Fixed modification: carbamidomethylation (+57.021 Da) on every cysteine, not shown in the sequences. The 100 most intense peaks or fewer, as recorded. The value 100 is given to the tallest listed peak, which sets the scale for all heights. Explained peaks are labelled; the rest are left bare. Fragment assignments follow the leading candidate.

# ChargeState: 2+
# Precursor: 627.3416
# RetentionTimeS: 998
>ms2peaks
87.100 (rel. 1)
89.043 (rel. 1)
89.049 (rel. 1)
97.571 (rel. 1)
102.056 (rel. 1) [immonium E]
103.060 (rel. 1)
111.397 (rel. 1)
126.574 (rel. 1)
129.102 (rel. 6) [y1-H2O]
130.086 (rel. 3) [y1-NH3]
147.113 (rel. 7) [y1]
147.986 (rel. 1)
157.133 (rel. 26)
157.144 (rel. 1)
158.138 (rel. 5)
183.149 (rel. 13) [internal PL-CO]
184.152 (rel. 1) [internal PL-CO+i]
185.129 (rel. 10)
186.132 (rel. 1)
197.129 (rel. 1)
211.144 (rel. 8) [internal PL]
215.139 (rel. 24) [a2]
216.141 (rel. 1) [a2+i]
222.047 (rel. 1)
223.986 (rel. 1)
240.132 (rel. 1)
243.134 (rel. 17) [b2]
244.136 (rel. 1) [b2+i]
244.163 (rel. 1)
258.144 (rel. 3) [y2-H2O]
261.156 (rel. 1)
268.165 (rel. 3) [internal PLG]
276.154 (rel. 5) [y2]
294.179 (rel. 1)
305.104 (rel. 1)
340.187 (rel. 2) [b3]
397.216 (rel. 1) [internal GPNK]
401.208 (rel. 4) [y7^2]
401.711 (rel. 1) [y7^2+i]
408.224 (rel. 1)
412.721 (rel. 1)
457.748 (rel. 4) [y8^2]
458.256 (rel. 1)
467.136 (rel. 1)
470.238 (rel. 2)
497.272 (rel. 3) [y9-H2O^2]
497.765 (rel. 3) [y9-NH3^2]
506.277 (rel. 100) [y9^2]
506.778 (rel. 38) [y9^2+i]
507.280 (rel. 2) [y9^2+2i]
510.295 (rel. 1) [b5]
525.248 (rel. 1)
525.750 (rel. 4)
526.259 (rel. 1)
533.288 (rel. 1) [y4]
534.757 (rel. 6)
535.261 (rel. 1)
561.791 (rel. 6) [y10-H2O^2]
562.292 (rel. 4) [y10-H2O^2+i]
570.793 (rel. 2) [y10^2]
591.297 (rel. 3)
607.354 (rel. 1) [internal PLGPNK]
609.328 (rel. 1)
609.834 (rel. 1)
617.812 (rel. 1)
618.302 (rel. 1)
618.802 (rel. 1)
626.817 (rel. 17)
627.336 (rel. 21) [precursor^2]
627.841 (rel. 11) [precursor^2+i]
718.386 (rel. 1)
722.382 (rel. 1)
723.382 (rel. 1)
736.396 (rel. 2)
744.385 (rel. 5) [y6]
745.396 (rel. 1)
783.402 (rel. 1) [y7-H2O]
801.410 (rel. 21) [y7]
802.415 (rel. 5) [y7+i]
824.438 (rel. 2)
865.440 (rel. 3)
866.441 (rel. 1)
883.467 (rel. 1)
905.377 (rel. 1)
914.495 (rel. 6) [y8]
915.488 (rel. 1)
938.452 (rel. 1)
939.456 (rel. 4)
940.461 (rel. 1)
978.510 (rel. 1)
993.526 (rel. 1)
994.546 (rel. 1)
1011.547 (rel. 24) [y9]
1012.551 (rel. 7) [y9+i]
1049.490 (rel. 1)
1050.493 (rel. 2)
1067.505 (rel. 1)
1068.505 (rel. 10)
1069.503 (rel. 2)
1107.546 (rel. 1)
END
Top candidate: LEPLGPNKEEK
Match confidence: 0.99
Other candidates: none found
Modified residues: none; Monoisotopic mass: 1252.6663 Da; Intensity explained: 73%; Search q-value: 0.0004; Source protein: Amino acid transporter transmembrane domain-containing protein (PSYICH_LOCUS2572, A0A9P0G3U7); Precursor neutral mass: 1252.669 Da

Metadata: Species: Psylliodes chrysocephalus. Recorded for this sample: material: whole body, adult females (pool of 4). The peptides come from proteins digested with trypsin. The peptide ions were fragmented by HCD; the mass spectrometer was Q Exactive.